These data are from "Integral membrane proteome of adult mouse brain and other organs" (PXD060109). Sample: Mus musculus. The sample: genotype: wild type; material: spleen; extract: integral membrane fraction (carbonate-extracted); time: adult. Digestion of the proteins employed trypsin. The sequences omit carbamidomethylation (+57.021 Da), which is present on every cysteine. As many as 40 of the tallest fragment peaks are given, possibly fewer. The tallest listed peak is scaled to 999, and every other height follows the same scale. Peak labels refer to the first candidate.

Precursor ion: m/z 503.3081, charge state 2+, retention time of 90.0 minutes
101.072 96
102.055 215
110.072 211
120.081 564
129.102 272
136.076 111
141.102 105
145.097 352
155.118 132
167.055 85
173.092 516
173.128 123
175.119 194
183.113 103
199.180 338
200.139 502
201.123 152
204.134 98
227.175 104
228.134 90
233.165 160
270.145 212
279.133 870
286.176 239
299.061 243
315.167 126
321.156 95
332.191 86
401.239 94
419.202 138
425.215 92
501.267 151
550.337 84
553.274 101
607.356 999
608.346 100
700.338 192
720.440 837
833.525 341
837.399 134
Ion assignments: 175.119: y1 +R, 550.337: y4 +VIY, 607.356: y5 +G, 720.440: y6 +I, 833.525: y7 +I, 173.092: b2 +TA, 286.176: b3 +I, 321.156: y2-NH3, 145.097: a2, 136.076: immonium Y
Best match: TAIIGVIYR (prob. 99%)
Chemical formula: C47H80N12O12 | Matched intensity: 39% | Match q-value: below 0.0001 | Source protein: ATP-binding cassette sub-family C member 3 (Abcc3, B2RX12) | Position in protein: 382-390 | Neutral mass: 1004.602 Da